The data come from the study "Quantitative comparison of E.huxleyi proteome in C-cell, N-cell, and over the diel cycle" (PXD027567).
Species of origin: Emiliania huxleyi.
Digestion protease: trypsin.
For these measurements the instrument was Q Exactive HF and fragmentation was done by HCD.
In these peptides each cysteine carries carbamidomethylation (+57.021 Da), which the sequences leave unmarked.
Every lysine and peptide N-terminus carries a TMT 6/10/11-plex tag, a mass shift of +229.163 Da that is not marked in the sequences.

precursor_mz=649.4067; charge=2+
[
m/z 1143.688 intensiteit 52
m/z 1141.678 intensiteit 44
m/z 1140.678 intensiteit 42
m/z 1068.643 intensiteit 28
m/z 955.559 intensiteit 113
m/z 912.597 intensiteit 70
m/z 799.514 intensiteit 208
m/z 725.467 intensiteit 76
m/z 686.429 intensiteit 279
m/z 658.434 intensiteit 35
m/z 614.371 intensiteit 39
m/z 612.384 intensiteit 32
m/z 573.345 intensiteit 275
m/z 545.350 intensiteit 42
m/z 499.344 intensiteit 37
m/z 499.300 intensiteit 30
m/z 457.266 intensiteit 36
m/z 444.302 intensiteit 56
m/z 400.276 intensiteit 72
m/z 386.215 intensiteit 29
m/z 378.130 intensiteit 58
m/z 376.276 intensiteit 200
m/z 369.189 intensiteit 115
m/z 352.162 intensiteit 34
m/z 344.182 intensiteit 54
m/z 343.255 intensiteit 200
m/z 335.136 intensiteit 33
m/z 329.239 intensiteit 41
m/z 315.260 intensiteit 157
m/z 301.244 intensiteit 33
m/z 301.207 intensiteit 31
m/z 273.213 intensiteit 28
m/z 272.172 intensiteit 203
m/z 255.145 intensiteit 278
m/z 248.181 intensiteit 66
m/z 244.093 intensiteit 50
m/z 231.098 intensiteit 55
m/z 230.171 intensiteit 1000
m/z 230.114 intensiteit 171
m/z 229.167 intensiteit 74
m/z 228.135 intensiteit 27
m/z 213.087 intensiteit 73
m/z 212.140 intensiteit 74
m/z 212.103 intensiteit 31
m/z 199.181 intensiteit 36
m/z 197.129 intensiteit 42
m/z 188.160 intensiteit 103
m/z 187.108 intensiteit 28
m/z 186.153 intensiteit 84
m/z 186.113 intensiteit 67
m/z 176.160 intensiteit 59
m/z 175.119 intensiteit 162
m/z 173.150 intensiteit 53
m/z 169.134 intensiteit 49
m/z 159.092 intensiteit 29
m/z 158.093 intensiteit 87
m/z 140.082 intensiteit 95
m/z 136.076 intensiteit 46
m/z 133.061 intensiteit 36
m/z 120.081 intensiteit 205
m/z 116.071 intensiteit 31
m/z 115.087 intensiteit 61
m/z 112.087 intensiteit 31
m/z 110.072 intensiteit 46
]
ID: LTELLLNPR
Assignment confidence: 0.99
Modified residues: only the fixed ones
Chemical formula: C56[13C]4H105N14[15N]O16
Precursor error: +1.6 ppm
Matched intensity: 62%
Backbone bonds with an ion: 8 of 8
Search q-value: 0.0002
Measured neutral mass: 1296.799 Da
Stretches of unproven order: none
Annotation:
ion	m/z
imm(R-17)	112.09
y1-17	158.09
y1	175.12
int(NP)	212.10
int(TE-18)	213.09
int(LN)	228.14
tag ion	230.17
int(TE)	231.10
y2-17	255.15
y2	272.17
a1	315.26
b1	343.26
int(TEL)	344.18
y3-17	369.19
y3	386.22
b2	444.30
int(TELL)	457.27
y4	499.30
a3	545.35
b3	573.35
y5	612.38
a4	658.43
b4	686.43
y6	725.47
b5	799.51
b6	912.60
y8	955.56